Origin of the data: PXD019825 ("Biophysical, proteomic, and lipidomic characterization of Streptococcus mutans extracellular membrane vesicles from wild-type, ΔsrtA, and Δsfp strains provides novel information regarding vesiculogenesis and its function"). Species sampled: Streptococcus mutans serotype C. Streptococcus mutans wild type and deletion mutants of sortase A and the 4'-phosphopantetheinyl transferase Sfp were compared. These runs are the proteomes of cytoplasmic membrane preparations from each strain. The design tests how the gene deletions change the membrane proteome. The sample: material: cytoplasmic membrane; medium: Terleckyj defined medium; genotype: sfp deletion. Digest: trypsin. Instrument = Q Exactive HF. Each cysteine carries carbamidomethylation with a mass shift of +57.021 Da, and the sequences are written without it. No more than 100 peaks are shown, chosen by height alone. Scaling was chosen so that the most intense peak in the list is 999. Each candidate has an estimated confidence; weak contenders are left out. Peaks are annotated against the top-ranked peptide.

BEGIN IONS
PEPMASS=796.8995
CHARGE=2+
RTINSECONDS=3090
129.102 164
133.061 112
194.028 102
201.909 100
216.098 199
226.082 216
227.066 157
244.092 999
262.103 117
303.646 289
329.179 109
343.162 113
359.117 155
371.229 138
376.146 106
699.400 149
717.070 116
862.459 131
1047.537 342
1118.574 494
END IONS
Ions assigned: [(133.061, "y1 +N"), (262.103, "y2 +E"), (376.146, "y3 +N"), (371.229, "b3 +KEI"), (699.400, "b6 +SQL"), (862.459, "b7 +Y"), (1047.537, "b9 +NA"), (1118.574, "b10 +A"), (244.092, "y2-H2O"), (359.117, "y3-NH3"), (216.098, "SQ internal"), (329.179, "ISQ internal"), (343.162, "VNE internal")]
Peptide call: KEISQLYNAAVNEN, 99%
Mods: none | Monoisotopic mass: 1591.7842 Da | Error: +0.2 ppm | Bonds covered: 8 of 13 | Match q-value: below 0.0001 | Source protein: Pseudouridine synthase (IGS65_000225, A0AAX1K3L8) | Location: 227-240 | Protein's organism: Streptococcus mutans | Neutral mass: 1591.784 Da | Residues whose order the peaks leave open: K1-I3, S4-L6, N8-A9